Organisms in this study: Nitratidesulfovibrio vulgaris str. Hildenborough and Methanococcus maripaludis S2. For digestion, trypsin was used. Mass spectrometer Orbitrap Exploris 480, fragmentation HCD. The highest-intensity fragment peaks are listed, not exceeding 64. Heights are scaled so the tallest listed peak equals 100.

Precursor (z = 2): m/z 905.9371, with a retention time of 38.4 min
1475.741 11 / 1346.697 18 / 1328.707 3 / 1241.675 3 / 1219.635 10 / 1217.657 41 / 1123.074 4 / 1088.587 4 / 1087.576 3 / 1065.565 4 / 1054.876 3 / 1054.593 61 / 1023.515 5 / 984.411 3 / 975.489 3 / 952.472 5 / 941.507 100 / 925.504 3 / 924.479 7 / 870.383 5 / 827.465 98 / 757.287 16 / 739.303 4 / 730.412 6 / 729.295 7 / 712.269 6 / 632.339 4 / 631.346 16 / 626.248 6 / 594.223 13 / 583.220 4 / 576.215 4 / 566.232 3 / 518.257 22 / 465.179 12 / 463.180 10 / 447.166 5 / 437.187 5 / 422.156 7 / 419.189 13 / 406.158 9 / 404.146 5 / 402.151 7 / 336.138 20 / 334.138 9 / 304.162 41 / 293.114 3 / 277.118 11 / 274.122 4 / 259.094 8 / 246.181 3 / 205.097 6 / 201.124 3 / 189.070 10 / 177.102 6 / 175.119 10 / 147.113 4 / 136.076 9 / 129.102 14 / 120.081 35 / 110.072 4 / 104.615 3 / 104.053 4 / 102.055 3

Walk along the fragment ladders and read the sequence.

The 2+ precursor at m/z 905.9371 corresponds to a neutral mass of 1809.860 Da.

y-ion ladder, read starting at the C-terminus, from H2O plus a proton (19.018):
y1 175.119: +156.101 = R
y2 304.162: +129.043 = E
y3 419.189: +115.027 = D
y4 518.257: +99.068 = V
y5 631.346: +113.089 = L/I
y6 730.412: +99.066 = V
y7 827.465: +97.053 = P
y8 941.507: +114.042 = N
y9 1054.593: +113.086 = L/I
y10 1217.657: +163.064 = Y
y11 1346.697: +129.040 = E
y12 1475.741: +129.044 = E
The last y ion falls 335.13 short of MH+, which corresponds to an unread stretch

Starting from a proton (1.007), the b series reads from the N-terminus:
b2 189.070: +188.063 = a mass that would fit G + M, or S + T
b3 336.138: +147.068 = F
b4 465.179: +129.041 = E
b5 594.223: +129.044 = E
b6 757.287: +163.064 = Y
b8 984.411: +227.124 = a mass that would fit A + R, or L/I + N, or Q + V

These singly charged ions give only part of the sequence: (188.063 Da)FEEYLNPVLVDER. L = Leu or Ile.

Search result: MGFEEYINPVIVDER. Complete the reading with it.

MG weighs 188.062, for the gap of 188.063.
The whole peptide comes to 1809.861 Da, against 1809.860 measured.

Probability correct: 0.99
Labelled peaks:
y8: 941.507
y7: 827.465
y9: 1054.593
y2: 304.162
y10: 1217.657
imm(F): 120.081
y4: 518.257
b3: 336.138
y11: 1346.697
y5: 631.346
b6: 757.287
b5: 594.223
y3: 419.189
b4: 465.179
int FE: 277.118
y12: 1475.741
b2: 189.070
int GFEE: 463.180
y1: 175.119
imm(Y): 136.076
int GFE: 334.138
int EE: 259.094
int EEY: 422.156
a6: 729.295
y8-NH3: 924.479
int GF: 205.097
int GF-CO: 177.102
y6: 730.412
b4-H2O: 447.166
int EEY-H2O: 404.146
a4: 437.187
b5-H2O: 576.215
imm(M): 104.053
a5: 566.232
b8: 984.411
int EY: 293.114
imm(E): 102.055